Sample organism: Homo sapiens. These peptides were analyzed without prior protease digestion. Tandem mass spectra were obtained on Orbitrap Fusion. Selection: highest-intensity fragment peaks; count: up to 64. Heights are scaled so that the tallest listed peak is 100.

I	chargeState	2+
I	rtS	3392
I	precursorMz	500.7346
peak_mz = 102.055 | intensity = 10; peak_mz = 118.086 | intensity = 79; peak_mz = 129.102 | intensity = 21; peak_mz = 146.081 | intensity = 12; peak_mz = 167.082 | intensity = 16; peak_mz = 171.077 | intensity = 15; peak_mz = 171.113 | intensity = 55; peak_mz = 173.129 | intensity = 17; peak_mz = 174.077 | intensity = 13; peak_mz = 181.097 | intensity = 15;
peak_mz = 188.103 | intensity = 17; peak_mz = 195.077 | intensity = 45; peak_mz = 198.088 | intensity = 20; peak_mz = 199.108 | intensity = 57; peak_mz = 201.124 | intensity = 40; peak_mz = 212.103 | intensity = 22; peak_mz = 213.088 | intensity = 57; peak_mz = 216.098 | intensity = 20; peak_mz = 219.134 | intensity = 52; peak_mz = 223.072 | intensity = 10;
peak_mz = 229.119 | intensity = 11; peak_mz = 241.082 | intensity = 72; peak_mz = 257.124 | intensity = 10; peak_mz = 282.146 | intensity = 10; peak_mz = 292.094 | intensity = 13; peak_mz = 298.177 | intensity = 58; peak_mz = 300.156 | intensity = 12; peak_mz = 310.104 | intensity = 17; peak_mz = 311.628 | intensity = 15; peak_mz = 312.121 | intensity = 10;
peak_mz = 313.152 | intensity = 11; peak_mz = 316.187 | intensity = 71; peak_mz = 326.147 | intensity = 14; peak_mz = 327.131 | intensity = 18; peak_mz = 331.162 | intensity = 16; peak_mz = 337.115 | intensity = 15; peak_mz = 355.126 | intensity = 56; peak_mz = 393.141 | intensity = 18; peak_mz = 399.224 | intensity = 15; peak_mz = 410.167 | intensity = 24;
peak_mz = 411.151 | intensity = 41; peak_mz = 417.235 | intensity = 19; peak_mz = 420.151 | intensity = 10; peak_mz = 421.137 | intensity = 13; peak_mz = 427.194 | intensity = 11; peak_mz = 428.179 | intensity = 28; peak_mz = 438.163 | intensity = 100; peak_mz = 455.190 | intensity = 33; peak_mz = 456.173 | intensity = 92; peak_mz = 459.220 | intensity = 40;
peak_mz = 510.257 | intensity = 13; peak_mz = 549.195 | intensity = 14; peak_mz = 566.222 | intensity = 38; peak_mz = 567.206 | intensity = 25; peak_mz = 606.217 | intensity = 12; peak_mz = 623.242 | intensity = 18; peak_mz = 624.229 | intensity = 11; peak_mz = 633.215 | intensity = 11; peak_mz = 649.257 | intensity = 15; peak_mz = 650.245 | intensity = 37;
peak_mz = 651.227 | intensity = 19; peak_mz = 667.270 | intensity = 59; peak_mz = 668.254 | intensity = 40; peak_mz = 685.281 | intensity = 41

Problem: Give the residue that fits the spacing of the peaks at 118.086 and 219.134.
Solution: Delta = 101.048; match: threonine (T) (residue mass 101.048).

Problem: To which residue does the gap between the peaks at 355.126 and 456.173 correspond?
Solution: The spacing of 101.047 matches threonine (T), whose residue mass is 101.048.

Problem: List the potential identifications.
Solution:
#1 (pyro)-QENTQTPTV 0.99

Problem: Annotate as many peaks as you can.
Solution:
438.163,b_4-H2O
456.173,b_4
118.086,y_1
241.082,b_2
316.187,y_3
667.270,b_6-H2O
298.177,y_3-H2O
213.088,a_2
199.108,int. TP
355.126,b_3
171.113,int. TP-CO
219.134,y_2
685.281,b_6
668.254,b_6-NH3
201.124,y_2-H2O
566.222,b_5-H2O
428.179,a_4
567.206,b_5-NH3
198.088,int. NT-H2O
216.098,int. NT
417.235,y_4
327.131,a_3
188.103,int. NT-CO
331.162,int. TQT
181.097,int. TP-H2O
399.224,y_4-H2O
337.115,b_3-H2O
300.156,int. TPT
313.152,int. TQT-H2O
223.072,b_2-H2O
282.146,int. TPT-H2O
102.055,imm(E)

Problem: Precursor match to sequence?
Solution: The error is +3.7 ppm, given a calculated m/z of 500.7327.